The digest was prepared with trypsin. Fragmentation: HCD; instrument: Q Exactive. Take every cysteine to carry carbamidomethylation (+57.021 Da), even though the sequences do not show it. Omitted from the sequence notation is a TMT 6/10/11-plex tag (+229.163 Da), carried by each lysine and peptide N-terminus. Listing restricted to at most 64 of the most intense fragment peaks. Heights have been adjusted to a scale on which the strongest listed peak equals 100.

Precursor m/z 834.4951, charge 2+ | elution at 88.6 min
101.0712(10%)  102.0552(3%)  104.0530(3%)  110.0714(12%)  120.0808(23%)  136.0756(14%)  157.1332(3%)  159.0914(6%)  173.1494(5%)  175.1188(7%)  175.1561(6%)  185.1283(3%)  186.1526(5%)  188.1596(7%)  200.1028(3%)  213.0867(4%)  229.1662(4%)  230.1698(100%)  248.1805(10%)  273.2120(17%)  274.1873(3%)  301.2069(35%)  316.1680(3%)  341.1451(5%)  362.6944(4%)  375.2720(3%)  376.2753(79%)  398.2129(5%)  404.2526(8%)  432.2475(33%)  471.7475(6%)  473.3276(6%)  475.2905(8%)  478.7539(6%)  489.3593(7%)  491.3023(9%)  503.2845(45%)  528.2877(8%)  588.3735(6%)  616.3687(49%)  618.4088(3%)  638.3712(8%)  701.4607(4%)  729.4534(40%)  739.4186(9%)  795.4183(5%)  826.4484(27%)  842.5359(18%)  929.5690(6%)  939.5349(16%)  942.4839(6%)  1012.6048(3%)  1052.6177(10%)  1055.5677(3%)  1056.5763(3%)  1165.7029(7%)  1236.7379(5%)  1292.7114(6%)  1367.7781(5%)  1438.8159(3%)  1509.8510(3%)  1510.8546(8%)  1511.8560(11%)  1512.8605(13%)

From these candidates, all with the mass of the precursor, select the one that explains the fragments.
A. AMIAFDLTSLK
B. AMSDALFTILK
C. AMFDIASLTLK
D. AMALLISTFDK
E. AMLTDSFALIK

Candidate D. For the b and y ions, the match counts are 9 for A, 7 for B, 7 for C, 18 for D and 7 for E.

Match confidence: 99%
Marked peaks:
| m/z | ion |
|---|---|
| 230.1698 | cleaved tag |
| 376.2753 | y1+ |
| 616.3687 | b4+ |
| 503.2845 | b3+ |
| 729.4534 | b5+ |
| 301.2069 | b1+ |
| 432.2475 | b2+ |
| 826.4484 | y5+ |
| 120.0808 | imm(F) |
| 842.5359 | b6+ |
| 273.2120 | a1+ |
| 939.5349 | y6+ |
| 1052.6177 | y7+ |
| 491.3023 | y2+ |
| 739.4186 | y4+ |
| 638.3712 | y3+ |
| 475.2905 | a3+ |
| 404.2526 | a2+ |
| 1165.7029 | y8+ |
| 588.3735 | a4+ |
| 929.5690 | b7+ |
| 1292.7114 | b10+ |
| 1236.7379 | y9+ |
| 1367.7781 | y10+ |
| 701.4607 | a5+ |
| 185.1283 | int(AL) |
| 1012.6048 | b8-H2O+ |
| 316.1680 | int(MAL) |
| 157.1332 | int(AL-CO) |
| 104.0530 | imm(M) |